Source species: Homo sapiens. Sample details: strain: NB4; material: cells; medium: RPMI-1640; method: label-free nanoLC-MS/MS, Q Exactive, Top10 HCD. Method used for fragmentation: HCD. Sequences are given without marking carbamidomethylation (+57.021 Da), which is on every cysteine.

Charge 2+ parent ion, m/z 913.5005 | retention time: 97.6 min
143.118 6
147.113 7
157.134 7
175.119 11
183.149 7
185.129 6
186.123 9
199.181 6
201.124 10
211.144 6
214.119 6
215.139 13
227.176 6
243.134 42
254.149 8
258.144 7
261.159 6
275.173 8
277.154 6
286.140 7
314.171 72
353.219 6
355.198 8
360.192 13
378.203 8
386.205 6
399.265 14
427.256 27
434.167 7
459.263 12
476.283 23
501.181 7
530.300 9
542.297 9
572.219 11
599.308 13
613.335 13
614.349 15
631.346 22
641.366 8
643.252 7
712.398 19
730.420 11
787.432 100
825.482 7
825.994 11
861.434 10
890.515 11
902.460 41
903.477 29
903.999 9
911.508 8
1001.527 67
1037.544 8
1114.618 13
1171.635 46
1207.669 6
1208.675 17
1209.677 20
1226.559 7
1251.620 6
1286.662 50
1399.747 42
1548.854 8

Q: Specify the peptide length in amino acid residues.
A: A total of 17 residues.

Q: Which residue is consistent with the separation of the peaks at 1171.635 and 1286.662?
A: The step is 115.027; aspartate (D) has residue mass 115.027 and matches it.

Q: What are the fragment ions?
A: 175.119 y1, 476.283 y4, 787.432 y7, 902.460 y8, 1001.527 y9, 1114.618 y10, 1171.635 y11, 1286.662 y12, 1399.747 y13, 243.134 b2, 314.171 b3, 427.256 b4, 215.139 a2, 157.134 int. AI-CO, 185.129 int. AI, 199.181 int. IL-CO, 227.176 int. IL, 286.140 int. LDG

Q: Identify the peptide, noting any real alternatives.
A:
1. LEAILDGIVDPVDSTLR - 0.99

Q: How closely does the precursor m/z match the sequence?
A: The theoretical m/z is 913.4989, which gives an error of +1.7 ppm.

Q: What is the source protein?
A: DNA-dependent protein kinase catalytic subunit (PRKDC, P78527), residues 1010 to 1026.

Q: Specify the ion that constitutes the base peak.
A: The ion y7 gives the peak at m/z 787.432; it corresponds to the last 7 residues (PVDSTLR), charge 1+.